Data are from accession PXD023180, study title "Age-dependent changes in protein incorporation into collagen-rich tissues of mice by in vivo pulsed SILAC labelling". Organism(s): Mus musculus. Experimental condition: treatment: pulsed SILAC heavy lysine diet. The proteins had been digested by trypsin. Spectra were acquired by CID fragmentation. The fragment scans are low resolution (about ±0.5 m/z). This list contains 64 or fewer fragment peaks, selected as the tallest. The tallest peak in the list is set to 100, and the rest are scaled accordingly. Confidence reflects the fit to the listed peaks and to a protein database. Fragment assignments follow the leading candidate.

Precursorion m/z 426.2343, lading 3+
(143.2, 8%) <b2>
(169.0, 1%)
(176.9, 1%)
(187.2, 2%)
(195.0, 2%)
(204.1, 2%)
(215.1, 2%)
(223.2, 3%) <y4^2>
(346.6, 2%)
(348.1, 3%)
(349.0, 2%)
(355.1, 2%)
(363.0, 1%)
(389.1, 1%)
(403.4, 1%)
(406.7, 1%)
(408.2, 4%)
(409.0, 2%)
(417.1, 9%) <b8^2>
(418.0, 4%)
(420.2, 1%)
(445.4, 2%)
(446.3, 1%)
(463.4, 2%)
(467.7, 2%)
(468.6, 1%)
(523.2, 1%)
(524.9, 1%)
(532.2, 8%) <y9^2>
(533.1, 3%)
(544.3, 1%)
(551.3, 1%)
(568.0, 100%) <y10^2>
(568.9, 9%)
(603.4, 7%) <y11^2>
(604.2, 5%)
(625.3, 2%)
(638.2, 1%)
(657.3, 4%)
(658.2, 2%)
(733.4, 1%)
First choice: AAAENEFVGLKK [99%]
Modified residues: none | Backbone bonds with an ion: 4 of 11 | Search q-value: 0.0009 | From protein: Keratin, type II cytoskeletal 75 (Krt75, Q8BGZ7) | Location: 248-259 | Neutral mass: 1275.681 Da | Order taken from the database: E4-V8, G9-K12